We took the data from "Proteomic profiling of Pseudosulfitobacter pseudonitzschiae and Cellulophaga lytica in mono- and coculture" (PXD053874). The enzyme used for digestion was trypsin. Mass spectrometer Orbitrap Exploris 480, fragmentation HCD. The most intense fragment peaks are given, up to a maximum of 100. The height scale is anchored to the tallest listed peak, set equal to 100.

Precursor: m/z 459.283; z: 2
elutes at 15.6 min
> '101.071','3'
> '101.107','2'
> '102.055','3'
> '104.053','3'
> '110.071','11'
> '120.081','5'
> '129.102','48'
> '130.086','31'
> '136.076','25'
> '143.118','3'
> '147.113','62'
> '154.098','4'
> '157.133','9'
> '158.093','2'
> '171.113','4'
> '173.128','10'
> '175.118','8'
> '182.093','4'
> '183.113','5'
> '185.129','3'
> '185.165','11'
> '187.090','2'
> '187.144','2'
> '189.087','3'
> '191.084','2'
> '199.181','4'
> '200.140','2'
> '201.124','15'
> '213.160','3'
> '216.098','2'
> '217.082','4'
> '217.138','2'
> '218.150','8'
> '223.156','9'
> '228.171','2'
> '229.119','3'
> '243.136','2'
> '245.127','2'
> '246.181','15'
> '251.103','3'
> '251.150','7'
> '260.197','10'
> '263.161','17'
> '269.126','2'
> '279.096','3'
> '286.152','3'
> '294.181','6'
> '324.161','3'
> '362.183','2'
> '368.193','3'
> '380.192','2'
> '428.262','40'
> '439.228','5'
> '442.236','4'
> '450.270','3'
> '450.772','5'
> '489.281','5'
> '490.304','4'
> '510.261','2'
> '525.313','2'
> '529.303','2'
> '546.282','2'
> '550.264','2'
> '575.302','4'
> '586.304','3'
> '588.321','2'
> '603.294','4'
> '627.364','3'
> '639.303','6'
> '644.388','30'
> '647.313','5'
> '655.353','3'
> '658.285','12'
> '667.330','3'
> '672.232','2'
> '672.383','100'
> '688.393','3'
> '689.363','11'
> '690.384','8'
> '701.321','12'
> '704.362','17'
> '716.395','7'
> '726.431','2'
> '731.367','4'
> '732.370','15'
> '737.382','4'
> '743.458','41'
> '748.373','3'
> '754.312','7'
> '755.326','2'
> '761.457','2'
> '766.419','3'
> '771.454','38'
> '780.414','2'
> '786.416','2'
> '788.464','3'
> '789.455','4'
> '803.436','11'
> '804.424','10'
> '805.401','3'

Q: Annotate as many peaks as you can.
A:
- 147.113: y1 +K
- 246.181: y2 +V
- 490.304: y4 +PF
- 761.457: y7 +TVA
- 428.262: b4
- 525.313: b5 +P
- 263.161: b5^2
- 672.383: b6 +F
- 771.454: b7 +V
- 129.102: y1-H2O
- 130.086: y1-NH3
- 228.171: y2-H2O
- 655.353: b6-NH3
- 644.388: a6
- 743.458: a7
- 450.772: parent-NH3^2
- 143.118: internal VA-CO
- 171.113: internal VA
- 173.128: internal TV-CO
- 183.113: internal TV-H2O
- 201.124: internal TV
- 245.127: internal PF
- 101.107: imm(K)
- 120.081: imm(F)

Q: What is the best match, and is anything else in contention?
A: RTVAPFVK
Confidence: 99%
Could also be: none

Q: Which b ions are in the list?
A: b4, b5, b6 and b7.

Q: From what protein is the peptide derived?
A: 2-nitropropane dioxygenase NPD (Celly_1059, F0RET3, Cellulophaga lytica), residues 2 to 9.